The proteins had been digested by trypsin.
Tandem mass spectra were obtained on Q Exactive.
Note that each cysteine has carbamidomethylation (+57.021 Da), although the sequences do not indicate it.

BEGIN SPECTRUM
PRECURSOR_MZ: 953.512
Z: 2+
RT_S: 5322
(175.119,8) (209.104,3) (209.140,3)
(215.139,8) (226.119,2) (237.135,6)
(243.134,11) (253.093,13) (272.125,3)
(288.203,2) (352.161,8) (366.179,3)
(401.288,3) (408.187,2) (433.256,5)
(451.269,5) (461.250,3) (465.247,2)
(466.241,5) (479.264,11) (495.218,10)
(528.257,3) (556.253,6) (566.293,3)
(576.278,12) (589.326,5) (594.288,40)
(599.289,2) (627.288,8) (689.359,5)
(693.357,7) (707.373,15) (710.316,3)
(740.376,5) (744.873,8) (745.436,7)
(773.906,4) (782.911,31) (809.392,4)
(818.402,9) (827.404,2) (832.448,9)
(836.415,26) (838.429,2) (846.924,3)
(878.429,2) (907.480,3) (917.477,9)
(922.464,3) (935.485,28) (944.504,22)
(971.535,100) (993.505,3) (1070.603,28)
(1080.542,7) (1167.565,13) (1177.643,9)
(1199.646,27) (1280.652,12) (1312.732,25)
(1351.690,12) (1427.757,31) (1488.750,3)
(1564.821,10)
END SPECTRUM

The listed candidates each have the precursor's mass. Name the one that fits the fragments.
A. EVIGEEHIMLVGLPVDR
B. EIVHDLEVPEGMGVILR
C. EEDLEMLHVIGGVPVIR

Chosen: B (EIVHDLEVPEGMGVILR).

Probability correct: 0.99
Fragment ions: 175.119 (y1); 209.140 (int(VH-CO)); 215.139 (a2); 237.135 (int(VH)); 243.134 (b2); 253.093 (int(HD)); 288.203 (y2); 352.161 (int(VHD)); 366.179 (int(HDL)); 401.288 (y3); 451.269 (a4); 461.250 (b4-H2O); 465.247 (int(IVHD)); 479.264 (b4); 495.218 (int(HDLE)); 566.293 (a5); 576.278 (b5-H2O); 594.288 (b5); 689.359 (b6-H2O); 707.373 (b6); 745.436 (y7); 773.906 (y14-H2O++); 782.911 (y14++); 818.402 (b7-H2O); 832.448 (y15++); 836.415 (b7); 917.477 (b8-H2O); 935.485 (b8); 944.504 (precursor-H2O++); 971.535 (y9); 1070.603 (y10); 1199.646 (y11); 1312.732 (y12); 1427.757 (y13); 1564.821 (y14)